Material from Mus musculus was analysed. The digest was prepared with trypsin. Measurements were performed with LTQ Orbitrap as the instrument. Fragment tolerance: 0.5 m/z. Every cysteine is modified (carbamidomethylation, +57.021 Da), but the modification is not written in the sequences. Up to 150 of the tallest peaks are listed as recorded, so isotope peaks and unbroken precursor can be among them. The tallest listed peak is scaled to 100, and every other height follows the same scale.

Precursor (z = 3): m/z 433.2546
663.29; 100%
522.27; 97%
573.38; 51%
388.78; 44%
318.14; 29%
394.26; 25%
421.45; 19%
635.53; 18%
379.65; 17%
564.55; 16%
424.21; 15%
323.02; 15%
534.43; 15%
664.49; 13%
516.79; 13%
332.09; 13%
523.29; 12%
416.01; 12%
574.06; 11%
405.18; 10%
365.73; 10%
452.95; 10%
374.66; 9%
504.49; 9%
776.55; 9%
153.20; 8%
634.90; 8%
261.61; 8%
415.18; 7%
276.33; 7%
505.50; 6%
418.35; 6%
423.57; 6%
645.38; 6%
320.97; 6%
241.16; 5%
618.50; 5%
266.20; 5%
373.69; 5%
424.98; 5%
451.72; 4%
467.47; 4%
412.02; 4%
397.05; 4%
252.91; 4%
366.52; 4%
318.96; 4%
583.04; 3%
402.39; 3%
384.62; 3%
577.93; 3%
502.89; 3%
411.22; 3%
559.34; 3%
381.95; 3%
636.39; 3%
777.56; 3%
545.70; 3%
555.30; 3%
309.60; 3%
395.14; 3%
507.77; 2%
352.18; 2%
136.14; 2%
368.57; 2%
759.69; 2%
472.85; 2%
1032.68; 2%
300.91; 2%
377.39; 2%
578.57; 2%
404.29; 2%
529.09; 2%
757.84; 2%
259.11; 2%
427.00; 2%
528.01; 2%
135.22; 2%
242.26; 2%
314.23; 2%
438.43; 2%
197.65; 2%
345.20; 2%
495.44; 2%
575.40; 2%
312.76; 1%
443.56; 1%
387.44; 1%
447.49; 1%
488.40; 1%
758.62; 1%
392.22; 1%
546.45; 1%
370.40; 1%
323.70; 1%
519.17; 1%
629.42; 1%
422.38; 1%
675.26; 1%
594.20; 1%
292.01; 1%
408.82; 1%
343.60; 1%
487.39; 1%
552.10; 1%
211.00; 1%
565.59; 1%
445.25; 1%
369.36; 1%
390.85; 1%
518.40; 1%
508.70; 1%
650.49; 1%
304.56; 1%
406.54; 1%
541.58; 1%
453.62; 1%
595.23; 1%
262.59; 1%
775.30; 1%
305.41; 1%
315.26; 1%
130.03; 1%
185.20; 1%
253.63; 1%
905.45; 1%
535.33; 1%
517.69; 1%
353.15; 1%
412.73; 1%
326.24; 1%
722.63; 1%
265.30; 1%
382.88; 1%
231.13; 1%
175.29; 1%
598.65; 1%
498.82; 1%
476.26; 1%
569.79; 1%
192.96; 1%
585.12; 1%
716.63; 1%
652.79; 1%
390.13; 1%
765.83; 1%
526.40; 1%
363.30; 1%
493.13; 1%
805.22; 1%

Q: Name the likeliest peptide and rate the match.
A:
  R[+6.0201]LEEELQQLK[+6.0201] (99%)

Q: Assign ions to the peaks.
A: 136.14 y1-NH3, 153.20 y1, 261.61 y4 2+, 266.20 y2, 276.33 b2, 318.14 y5 2+, 332.09 b5 2+, 379.65 b6-H2O 2+, 388.78 b6 2+, 394.26 y3, 395.14 y3 M+1, 405.18 b3, 452.95 b7 2+, 516.79 b8 2+, 522.27 y4, 523.29 y4 M+1, 534.43 b4, 535.33 b4 M+1, 564.55 b9-H2O 2+, 573.38 b9 2+, 635.53 y5, 636.39 y5 M+1, 663.29 b5, 776.55 b6, 777.56 b6 M+1, 1032.68 b8

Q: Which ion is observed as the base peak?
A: m/z 663.29 is b5: the first 5 residues (RLEEE), charge 1+.

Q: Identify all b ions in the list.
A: b2, b3, b4, b5, b6, b7, b8 and b9.

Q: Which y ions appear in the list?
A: y1, y2, y3, y4 and y5.